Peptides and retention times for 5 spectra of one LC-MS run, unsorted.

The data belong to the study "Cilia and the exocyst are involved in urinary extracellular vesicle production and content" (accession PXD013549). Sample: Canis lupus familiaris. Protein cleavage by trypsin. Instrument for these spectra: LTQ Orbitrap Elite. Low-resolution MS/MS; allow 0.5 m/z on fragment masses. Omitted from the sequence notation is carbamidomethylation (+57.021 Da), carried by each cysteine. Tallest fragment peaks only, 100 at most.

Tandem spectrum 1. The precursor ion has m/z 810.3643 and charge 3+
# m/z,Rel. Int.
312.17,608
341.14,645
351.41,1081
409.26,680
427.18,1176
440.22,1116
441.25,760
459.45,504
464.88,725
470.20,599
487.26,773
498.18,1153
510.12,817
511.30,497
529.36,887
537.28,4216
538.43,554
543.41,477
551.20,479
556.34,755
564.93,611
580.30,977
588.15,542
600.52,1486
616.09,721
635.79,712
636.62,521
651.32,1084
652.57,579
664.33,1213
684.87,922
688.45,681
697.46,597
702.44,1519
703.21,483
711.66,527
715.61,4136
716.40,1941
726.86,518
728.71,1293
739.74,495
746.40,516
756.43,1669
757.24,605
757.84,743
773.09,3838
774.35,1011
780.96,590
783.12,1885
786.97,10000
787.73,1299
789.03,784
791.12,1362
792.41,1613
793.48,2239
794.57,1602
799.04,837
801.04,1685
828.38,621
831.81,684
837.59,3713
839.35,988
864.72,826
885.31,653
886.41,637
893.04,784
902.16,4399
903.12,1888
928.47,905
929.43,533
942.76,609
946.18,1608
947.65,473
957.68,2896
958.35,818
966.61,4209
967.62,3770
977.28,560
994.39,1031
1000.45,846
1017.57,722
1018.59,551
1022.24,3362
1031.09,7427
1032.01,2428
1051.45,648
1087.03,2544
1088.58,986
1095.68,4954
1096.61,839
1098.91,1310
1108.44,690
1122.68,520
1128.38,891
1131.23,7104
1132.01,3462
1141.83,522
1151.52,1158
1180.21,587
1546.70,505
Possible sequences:
#1 APAEEEEEDGAAAAAAEDRSPQSK (99%)
Fragment ions: y23+++ (786.97); y20++ (1031.09); y22++ (1131.23); y21++ (1095.68); y18++ (902.16); y19++ (966.61); y15++ (715.61); y16++ (773.09); y17++ (837.59); b7+ (756.43); y6+ (702.44); b12++ (600.52); b22++ (1098.91); b5+ (498.18); y13++ (651.32); y10+ (1088.58); y11++ (580.30); y8-H2O+ (928.47); b11+ (1128.38); y5-NH3+ or b10++ (529.36); b9+ or y9-NH3+ (1000.45); b18++ (864.72); y9+ (1017.57); y12++ (616.09); b13++ (635.79); y7++ (409.26); b8+ (885.31); b7+ M+1 (757.24); y9+ M+1 (1018.59); y4+ (459.45)
RT (min): 54.6

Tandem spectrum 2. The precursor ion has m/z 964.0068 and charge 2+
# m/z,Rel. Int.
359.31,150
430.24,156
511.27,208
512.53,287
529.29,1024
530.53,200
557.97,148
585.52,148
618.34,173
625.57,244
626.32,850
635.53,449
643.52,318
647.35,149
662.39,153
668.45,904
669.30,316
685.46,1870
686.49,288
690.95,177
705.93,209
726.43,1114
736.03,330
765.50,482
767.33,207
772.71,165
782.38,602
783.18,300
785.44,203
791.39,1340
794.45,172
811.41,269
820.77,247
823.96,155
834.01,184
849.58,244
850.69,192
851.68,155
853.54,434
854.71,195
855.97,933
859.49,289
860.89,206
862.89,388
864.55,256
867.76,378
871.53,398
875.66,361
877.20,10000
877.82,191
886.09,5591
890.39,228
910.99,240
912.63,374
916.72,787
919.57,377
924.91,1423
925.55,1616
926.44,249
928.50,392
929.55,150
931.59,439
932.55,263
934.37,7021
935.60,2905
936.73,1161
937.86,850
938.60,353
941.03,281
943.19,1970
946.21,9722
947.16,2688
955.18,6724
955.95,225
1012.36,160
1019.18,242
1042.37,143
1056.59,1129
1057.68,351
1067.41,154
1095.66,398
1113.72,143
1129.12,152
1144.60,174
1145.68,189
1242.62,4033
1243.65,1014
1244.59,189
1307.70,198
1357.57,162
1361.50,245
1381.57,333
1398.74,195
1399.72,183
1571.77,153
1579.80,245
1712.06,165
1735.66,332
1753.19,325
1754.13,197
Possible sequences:
#1 AQEEAERLEADRVAALR (99%)
Fragment ions: b16++ (877.20); prec-H2O++ (955.18); b11+ (1242.62); y6+ (685.46); b9+ (1056.59); y13-H2O++ (726.43); b5+ (529.29); b11+ M+1 (1243.65); y6-NH3+ (668.45); y11-H2O++ (626.32); y11++ (635.53); y8-H2O+ (853.54); y10-H2O+ (1095.66); y8+ (871.53); y16++ (928.50); y16-H2O++ (919.57); b9+ M+1 (1057.68); y6-NH3+ M+1 (669.30); y6+ M+1 (686.49); y15++ (864.55); b5-H2O+ (511.27); y8-H2O+ M+1 (854.71); y3+ (359.31)
RT (min): 68.8

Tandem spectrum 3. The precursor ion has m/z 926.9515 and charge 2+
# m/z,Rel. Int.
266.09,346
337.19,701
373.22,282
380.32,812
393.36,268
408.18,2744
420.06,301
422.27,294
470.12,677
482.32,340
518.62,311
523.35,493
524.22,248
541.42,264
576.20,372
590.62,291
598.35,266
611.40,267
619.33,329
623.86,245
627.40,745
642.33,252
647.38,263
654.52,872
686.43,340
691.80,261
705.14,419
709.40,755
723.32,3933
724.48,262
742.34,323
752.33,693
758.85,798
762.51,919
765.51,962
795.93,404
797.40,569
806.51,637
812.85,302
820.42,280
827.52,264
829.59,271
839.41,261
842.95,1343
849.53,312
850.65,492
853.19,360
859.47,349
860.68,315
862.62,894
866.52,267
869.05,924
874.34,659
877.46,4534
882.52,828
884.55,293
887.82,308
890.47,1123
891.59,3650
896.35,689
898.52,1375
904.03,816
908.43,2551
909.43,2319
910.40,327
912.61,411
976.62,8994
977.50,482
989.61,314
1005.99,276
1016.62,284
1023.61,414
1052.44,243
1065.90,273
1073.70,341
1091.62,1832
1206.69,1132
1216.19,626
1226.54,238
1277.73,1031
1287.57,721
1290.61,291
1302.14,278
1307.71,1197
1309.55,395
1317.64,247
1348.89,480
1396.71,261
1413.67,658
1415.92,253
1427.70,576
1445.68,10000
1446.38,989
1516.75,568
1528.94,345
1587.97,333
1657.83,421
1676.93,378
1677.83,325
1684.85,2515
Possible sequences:
#1 APPAAPAADDPGGPGGPGGAPR (99%)
Fragment ions: y17+ (1445.68); y12+ (976.62); b10+ (877.46); y17++ (723.32); y21++ (891.59); b5+ (408.18); y20+ (1684.85); y13+ (1091.62); y20++ (842.95); y14+ (1206.69); y15+ (1277.73); y9+ (765.51); b9+ (762.51); y21-H2O++ (882.52); a5+ (380.32); b4+ (337.19); y17-H2O+ (1427.70); y18+ (1516.75); y12+ M+1 (977.50); b10-H2O+ (859.47); y13-H2O+ (1073.70); y19+ (1587.97); a10+ (849.53); y7+ (611.40); b8+ (647.38); b17+ (1396.71)
RT (min): 48.5

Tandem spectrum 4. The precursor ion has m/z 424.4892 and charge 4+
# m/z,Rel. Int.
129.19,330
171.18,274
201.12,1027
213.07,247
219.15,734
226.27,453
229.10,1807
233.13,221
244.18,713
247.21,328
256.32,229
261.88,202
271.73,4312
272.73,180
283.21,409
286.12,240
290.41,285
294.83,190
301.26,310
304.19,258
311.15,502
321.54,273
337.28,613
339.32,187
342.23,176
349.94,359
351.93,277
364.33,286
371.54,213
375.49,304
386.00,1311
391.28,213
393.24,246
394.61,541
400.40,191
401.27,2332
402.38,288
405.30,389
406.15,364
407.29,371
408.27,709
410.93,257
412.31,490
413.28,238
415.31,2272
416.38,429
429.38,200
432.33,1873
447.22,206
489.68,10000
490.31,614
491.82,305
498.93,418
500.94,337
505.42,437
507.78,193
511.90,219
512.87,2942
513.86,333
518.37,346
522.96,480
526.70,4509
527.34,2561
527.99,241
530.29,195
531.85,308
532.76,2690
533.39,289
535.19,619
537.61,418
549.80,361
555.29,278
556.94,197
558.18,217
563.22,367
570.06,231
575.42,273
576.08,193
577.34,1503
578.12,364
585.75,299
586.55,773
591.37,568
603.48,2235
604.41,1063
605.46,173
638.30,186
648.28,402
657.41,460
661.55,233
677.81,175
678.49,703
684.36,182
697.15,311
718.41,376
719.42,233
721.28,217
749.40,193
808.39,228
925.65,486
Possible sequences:
#1 VEGDLKGPEIDIKGPK (99%)
Fragment ions: y14+++ (489.68); y5++ (271.73); y15+++ (532.76); y10++ (527.34); b4+ (401.27); y12+++ (432.33); b2+ (229.10); b11++ (577.34); y7++ (386.00); a2+ or b4++ (201.12); y2+ (244.18); y6+ (657.41); y3+ (301.26); b4+ M+1 (402.38); b3+ (286.12); y4+ (429.38)
RT (min): 64.8

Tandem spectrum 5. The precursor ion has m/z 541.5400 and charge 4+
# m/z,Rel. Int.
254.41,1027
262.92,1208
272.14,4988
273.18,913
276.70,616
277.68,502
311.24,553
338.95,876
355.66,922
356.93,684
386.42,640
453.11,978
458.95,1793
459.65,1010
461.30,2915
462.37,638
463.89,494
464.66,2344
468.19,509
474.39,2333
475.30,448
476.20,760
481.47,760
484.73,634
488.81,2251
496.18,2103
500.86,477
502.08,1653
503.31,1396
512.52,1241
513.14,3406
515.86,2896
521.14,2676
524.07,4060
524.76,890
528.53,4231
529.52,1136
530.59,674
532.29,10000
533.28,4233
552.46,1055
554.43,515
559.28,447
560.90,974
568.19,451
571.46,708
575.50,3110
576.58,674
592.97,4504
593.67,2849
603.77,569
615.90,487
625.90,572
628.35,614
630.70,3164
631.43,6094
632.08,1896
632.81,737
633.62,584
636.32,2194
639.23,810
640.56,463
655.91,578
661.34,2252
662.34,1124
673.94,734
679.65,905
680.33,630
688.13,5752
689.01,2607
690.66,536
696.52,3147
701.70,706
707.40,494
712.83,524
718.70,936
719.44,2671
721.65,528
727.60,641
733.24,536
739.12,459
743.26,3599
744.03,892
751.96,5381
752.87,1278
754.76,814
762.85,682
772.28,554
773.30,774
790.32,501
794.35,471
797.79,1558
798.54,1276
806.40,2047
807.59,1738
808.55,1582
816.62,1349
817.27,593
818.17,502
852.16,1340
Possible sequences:
#1 KKPVVSAQLHGGGDQEAWQK (99%)
Fragment ions: y4+ (532.29); b14++ (688.13); b15++ (751.96); b12-H2O++ (592.97); y4+ M+1 (533.28); b13++ or b18+++ (630.70); y3+ (461.30); y5+ (661.34); y15++ (806.40); b16++ (816.62); b17++ (852.16); y5+ M+1 (662.34); b5+ (552.46); y3+ M+1 (462.37)
RT (min): 47.2